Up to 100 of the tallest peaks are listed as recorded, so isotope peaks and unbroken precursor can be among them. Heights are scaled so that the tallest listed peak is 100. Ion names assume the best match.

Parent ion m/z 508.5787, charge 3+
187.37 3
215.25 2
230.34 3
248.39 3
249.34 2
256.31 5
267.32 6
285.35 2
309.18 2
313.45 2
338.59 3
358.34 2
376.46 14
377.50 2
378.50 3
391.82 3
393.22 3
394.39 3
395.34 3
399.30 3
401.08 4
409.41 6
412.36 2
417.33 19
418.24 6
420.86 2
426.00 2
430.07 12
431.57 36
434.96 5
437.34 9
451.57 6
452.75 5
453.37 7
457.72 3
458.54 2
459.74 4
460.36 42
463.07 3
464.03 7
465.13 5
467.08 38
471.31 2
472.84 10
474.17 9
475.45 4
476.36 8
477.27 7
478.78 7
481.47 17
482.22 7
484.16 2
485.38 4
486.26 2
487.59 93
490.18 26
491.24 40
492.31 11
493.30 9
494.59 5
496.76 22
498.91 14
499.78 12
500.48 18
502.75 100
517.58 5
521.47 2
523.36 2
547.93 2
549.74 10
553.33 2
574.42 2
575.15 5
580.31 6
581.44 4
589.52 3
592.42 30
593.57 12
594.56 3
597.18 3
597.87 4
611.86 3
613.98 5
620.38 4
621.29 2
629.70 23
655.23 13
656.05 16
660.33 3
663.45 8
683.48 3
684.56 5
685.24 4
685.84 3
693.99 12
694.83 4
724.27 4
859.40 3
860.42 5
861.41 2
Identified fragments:
* 376.46 = y1 +K[+229.1629]
* 491.24 = y2 +D
* 592.42 = y3 +T
* 663.45 = y4 +A
* 629.70 = y8++
* 693.99 = y9++ +E
* 430.07 = b3 +HEY
* 724.27 = b5 +FM[+15.9949]
* 431.57 = b6++ +H
* 467.08 = b7++ +A
* 474.17 = y6++ or y2-NH3
* 502.75 = parent-H2O+++
* 377.50 = y1 M+1
* 492.31 = y2 M+1
* 593.57 = y3 M+1
Peptide matches:
1. HEYFM[+15.9949]HATDK[+229.1629] (very strong, 99%)
Modified residues: oxidation on M5 and a TMT 6/10/11-plex tag on K10 | Calculated mass: 1522.7078 Da | Precursor mass error: +4.3 ppm | Backbone bonds with an ion: 8 of 9 | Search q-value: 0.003 | Precursor neutral mass: 1522.714 Da | Stretches of unproven order: F4-M5

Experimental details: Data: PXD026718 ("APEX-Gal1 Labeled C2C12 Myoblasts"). The sample derives from Mus musculus. The protease here was trypsin. The fragmentation method was CID, and the measurements were made on Orbitrap Fusion. The fragment scans are low resolution (about ±0.5 m/z).